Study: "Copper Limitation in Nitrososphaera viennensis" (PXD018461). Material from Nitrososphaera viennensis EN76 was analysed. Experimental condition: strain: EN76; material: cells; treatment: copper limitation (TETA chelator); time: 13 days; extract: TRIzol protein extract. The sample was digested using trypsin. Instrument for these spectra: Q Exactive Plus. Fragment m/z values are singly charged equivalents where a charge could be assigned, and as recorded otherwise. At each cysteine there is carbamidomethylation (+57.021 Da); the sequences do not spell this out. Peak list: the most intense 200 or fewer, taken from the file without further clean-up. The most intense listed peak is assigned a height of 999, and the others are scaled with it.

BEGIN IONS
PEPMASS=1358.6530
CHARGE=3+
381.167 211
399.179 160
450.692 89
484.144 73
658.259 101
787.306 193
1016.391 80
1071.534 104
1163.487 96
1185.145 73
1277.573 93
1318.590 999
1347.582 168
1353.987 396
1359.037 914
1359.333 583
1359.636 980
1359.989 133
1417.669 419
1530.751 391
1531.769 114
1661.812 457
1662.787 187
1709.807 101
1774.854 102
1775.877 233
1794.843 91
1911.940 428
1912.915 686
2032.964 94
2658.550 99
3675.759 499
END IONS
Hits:
1) HNFSGDESAAFLANMDTLKIHLMLVGGNYMGNHELAR 90%
Molecular formula: C177H273N51O54S3
Monoisotopic mass: 4072.9346 Da
Mass error: +0.6 ppm
Intensity explained: 47%
Protein match: Uncharacterized protein (NVIE_014250, A0A060HK41)
Species: Nitrososphaera viennensis
Cleavage: one end was not made by the enzyme
Stretches of unproven order: H1-F3, G5-D6, S8-A10, L12-A13, N14-I20, G26-R37
Labelled peaks:
381.167,b(3)-H2O
399.179,b(3)
658.259,b(6)
787.306,b(7)
1016.391,b(10)
1163.487,b(11)
1318.590,y(12)
1347.582,b(13)
1417.669,y(13)
1530.751,y(14)
1661.812,y(15)
1774.854,y(16)
1794.843,y(33)^2
1911.940,y(17)
3675.759,y(34)